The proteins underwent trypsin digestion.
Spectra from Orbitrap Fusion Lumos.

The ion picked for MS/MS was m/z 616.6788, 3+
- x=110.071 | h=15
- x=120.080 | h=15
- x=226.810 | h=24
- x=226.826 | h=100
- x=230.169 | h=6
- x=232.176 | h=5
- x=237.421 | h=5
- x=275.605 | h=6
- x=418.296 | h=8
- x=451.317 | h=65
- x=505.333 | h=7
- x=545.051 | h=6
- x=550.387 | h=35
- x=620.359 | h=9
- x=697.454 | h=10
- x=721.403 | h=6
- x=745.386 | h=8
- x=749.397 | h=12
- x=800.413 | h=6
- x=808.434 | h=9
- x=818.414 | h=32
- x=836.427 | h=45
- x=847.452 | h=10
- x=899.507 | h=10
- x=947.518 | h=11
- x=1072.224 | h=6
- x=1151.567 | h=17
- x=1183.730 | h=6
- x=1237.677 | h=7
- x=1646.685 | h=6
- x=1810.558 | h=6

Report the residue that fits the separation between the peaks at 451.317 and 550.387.
Gap 99.070: valine (V), residue mass 99.068.

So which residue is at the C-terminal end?
Lysine, i.e. K.

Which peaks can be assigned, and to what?
120.080 immonium F | 418.296 b1 | 451.317 y1 | 505.333 b2 | 550.387 y2 | 620.359 b3 | 697.454 y3 | 721.403 a4 | 749.397 b4 | 808.434 a5 | 818.414 b5-H2O | 836.427 b5 | 899.507 y5 | 1151.567 b8

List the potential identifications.
1. (tmtpro)-ISDQ(deam)SISDFVK(tmtpro) [confident, 99%]